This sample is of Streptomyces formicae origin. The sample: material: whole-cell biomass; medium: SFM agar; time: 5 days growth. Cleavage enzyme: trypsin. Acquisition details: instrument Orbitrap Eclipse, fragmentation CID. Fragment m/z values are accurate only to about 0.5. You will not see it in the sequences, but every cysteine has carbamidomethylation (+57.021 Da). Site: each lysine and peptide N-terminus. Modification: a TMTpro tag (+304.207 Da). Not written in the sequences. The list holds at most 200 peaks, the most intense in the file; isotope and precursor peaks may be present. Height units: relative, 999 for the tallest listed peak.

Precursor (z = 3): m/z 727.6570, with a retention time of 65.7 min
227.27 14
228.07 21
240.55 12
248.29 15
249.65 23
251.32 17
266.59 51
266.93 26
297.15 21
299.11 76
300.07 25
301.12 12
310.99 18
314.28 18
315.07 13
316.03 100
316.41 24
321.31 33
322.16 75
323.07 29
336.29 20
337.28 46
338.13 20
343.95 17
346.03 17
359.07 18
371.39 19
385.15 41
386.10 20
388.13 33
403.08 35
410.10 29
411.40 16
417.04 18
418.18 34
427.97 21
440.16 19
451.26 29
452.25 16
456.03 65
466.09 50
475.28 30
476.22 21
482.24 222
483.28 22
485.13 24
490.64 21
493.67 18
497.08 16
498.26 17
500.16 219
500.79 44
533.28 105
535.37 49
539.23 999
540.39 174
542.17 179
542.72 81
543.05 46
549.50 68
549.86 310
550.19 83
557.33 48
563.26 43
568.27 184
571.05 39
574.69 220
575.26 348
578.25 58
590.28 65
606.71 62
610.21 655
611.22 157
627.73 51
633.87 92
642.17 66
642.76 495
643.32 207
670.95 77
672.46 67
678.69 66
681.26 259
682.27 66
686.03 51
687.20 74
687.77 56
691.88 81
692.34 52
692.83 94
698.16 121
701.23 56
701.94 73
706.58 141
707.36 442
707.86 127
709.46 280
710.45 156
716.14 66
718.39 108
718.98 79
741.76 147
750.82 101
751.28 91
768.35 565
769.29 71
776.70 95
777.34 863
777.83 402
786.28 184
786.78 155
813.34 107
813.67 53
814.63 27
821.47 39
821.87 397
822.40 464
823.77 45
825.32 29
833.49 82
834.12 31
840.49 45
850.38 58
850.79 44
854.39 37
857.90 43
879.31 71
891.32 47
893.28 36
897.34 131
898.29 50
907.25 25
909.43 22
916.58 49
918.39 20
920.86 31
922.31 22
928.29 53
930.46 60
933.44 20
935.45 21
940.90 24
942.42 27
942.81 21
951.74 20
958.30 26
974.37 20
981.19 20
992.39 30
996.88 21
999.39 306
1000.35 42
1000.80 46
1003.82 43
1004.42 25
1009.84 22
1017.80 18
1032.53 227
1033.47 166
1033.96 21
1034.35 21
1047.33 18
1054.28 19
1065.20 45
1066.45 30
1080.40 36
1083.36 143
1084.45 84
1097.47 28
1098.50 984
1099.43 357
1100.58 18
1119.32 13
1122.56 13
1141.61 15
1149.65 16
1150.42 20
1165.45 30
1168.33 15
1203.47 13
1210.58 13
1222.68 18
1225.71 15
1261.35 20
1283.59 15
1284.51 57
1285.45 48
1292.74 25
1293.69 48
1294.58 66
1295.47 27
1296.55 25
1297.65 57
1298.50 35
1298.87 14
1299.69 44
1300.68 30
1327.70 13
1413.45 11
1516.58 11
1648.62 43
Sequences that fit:
#1 TEDYEGVWESAAGCM[Oxidation]R: 99%
Modifications: oxidation on M15 | Calculated mass: 2179.9475 Da | Precursor error: +0.8 ppm | Backbone bonds with an ion: 12 of 15 | Protein's organism: Streptomyces formicae | Observed mass: 2179.949 Da | Residues the ladder does not order: T1-E2, D3-Y4, M15-R16
Fragment matches: 322.16 [y2] | 482.24 [y3] | 539.23 [y4] | 610.21 [y5] | 681.26 [y6] | 768.35 [y7] | 897.34 [y8] | 1083.36 [y9] | 542.17 [y9^2] | 823.77 [y14^2] | 535.37 [b2] | 813.34 [b4] | 942.42 [b5] | 999.39 [b6] | 1098.50 [b7] | 549.86 [b7^2] | 1284.51 [b8] | 642.76 [b8^2] | 707.36 [b9^2] | 750.82 [b10^2] | 786.28 [b11^2] | 821.87 [b12^2] | 533.28 [y9-H2O^2] | 633.87 [b8-H2O^2] | 741.76 [b10-H2O^2] | 777.34 [b11-H2O^2] | 483.28 [y3 isotope] | 540.39 [y4 isotope] | 611.22 [y5 isotope] | 682.27 [y6 isotope] | 769.29 [y7 isotope] | 898.29 [y8 isotope] | 1000.35 [b6 isotope] | 1084.45 [y9 isotope] | 1099.43 [b7 isotope] | 1285.45 [b8 isotope]